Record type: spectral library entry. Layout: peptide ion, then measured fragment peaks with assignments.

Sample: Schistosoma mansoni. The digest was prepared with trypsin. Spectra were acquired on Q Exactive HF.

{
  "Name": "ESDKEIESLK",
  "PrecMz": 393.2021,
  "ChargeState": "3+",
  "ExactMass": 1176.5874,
  "mz": [84.04,84.08,86.10,88.04,88.96,88.97,95.26,99.74,102.05,110.07,120.08,126.05,128.11,129.10,130.05,130.09,136.08,147.11,149.02,154.05,157.11,168.80,170.56,171.08,173.13,175.12,189.09,195.11,197.13,198.88,199.07,201.12,213.12,217.08,226.12,240.13,241.24,242.19,244.13,245.79,252.99,260.20,267.80,278.48,336.59,347.23,403.61,424.18,442.19,457.25,458.26,472.80,476.27,543.24,553.23,570.25,571.23,601.15,700.39,706.31,718.40,769.48,828.49,1092.57],
  "intensity": [254,488,999,23,16,18,14,13,262,62,90,72,19,545,35,203,88,348,13,17,13,14,16,65,77,32,20,33,27,112,63,16,18,21,114,34,16,18,76,15,15,106,16,14,16,214,20,43,102,26,243,19,216,23,216,23,419,23,26,24,28,27,31,35],
  "assignment": ["Imm-E-H2O","Imm-K-NH3","Imm-L/I","Imm-D","","","","","a1","","","","","y1-H2O","","y1-NH3","","y1","","","","","","","int SL-CO","","a2","","","","b2-H2O","int SL","","b2","","","","y2-H2O","int DK","","","y2","","","","y3","","","b4-H2O","","y4-H2O","","y4","","","","b5-H2O","","y6-H2O","","y6","","y7-H2O",""]
}
Match confidence: 0.99

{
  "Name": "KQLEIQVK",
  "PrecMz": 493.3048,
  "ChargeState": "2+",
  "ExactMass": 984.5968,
  "mz": [72.08,82.59,82.60,82.60,84.04,84.08,86.10,101.07,101.11,102.05,110.07,120.08,129.07,129.10,130.09,136.08,139.12,147.11,170.09,175.12,195.09,197.13,199.24,205.10,215.14,222.12,225.12,233.16,239.15,240.13,242.15,243.13,246.18,257.16,353.18,354.17,356.23,357.21,371.19,374.24,464.25,467.25,470.26,484.28,487.32,499.29,583.35,598.36,612.37,616.37,629.40,664.38,705.39,725.29,729.45,738.35,740.43,792.43,828.04,832.33,839.50,840.48,849.46,857.51],
  "intensity": [208,29,29,20,82,999,320,137,69,28,183,41,25,648,160,68,81,187,57,39,65,47,55,26,25,26,25,19,67,92,118,68,109,22,28,36,62,93,109,101,20,33,23,91,117,28,20,24,120,114,31,36,20,35,467,24,82,68,25,26,40,132,122,194],
  "assignment": ["Imm-V","","","","Imm-E-H2O","Imm-K-NH3","Imm-L/I","Imm-Q","a1","Imm-E","","","","y1-H2O","y1-NH3","","","y1","","","","","","","int LE-CO","","int LE-H2O","","b2-H2O","b2-NH3","int QL","int LE","y2","b2","int QLE-H2O","","y3-H2O","y3-NH3","int QLE","y3","","","int EIQV","int QLEI","y4","b4","","y5-H2O","b5","y5","","","","","y6","","b6","","","","b7","y7-NH3","","y7"]
}
Match confidence: 0.99

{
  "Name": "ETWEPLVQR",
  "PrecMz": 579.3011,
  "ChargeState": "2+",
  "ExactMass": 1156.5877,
  "mz": [84.04,84.08,86.10,101.07,102.06,110.07,120.08,130.09,136.08,140.07,143.12,147.11,159.09,169.13,170.06,171.11,175.12,183.15,185.09,185.13,185.16,187.09,198.59,198.60,203.10,211.14,213.09,216.10,225.10,257.20,259.12,284.20,286.15,288.13,299.10,303.18,316.13,355.23,355.83,381.16,399.16,402.24,402.87,494.58,515.33,581.46,584.92,595.36,597.58,612.38,691.36,723.41,735.92,741.42,760.37,764.13,793.42,804.44,875.48,897.55,927.50,988.57,1000.52,1056.57],
  "intensity": [47,47,358,17,37,19,54,15,66,26,26,25,291,17,21,59,78,26,22,21,23,32,31,32,18,18,18,25,17,80,33,45,22,20,43,30,28,16,16,41,23,58,17,16,24,15,17,34,17,999,102,40,18,133,19,18,31,31,91,52,105,34,22,22],
  "assignment": ["Imm-E-H2O","","Imm-L/I","Imm-Q","a1","","","","","","","","Imm-W","","","","y1","int PL-CO","","","","","","","a2","int PL","b2-H2O","","","","","","y2-NH3","int TW","","y2","int WE","","","","b3-H2O","y3","","","y4","","","y5-NH3","","y5","","y6-H2O","","y6","","","","","","","y7","","",""]
}
Match confidence: 0.99

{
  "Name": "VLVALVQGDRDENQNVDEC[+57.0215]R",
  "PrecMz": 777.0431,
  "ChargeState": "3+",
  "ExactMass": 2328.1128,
  "mz": [171.11,175.12,185.13,185.16,213.16,239.17,283.14,284.20,311.14,312.23,335.15,355.27,374.21,383.26,386.20,397.28,398.52,398.55,404.20,464.19,468.35,496.35,501.25,562.19,572.24,579.22,678.28,730.38,792.33,867.86,894.45,905.45,933.48,954.50,996.47,1034.43,1050.98,1054.48,1058.99,1115.52,1155.54,1163.47,1167.56,1177.58,1215.20,1241.57,1242.57,1254.50,1266.62,1271.52,1278.51,1370.59,1434.60,1554.71,1593.95,1594.18,1606.65,1653.79,1684.73,1735.71,1833.78,1946.86,2017.89,2116.97],
  "intensity": [125,148,89,999,996,63,193,426,58,301,380,139,44,355,39,185,52,79,37,568,49,212,359,37,44,171,86,72,174,168,95,42,39,48,107,88,52,291,200,50,51,171,356,39,37,40,127,43,53,75,54,42,153,144,61,238,288,92,48,63,702,591,904,661],
  "assignment": ["int VA","y1","int AL","a2","b2","","","int LVA","","b3","y2","a4","","b4","","int LVAL","","","","y3","a5","b5","","y4-NH3","","y4","y5","","y6","y14++","","","","","","y8","","","y18++","y19++","","y9","","","","","","","","","y10","","y11","","","","y13","","","","y15","y16","y17","y18"]
}
Match confidence: 0.99